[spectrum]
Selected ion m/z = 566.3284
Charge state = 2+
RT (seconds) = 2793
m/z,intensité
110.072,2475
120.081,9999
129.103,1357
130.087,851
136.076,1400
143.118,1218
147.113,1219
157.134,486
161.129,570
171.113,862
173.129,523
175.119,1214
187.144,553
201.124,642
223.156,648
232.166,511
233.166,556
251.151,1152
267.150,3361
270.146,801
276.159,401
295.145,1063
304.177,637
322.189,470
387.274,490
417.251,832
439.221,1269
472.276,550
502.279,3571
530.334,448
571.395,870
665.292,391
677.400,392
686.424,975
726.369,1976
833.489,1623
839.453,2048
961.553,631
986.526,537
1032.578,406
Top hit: VAQFDALIVR
Match confidence: almost certain, 99%
Modified residues: none
Error: -2.2 ppm
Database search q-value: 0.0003
Neutral mass: 1130.642 Da
Interpreted peaks:
imm F: 120.081
a2: 143.118
b2: 171.113
y1: 175.119
y3: 387.274
y7++: 417.251
y8-H2O++: 472.276
y5: 571.395
y6: 686.424
y7: 833.489
y8: 961.553
y9: 1032.578
Further peaks fit a co-eluting peptide: FFISSIYEK, 2+, precursor 567.30. Ions: y1 147.113, y2 276.159, b2 295.145, y3 439.221, y6 726.369, y7 839.453, y8 986.526

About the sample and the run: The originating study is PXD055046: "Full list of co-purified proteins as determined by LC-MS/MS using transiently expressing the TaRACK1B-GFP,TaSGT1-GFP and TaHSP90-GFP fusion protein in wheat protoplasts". Sample origin: Triticum aestivum. Recorded for this sample: material: protoplasts; genotype: transient expression of TaSGT1-GFP; treatment: bait TaSGT1-GFP; time: 16 h after transfection; extract: immunoprecipitation eluate. Enzyme: trypsin. Spectra were acquired by HCD fragmentation.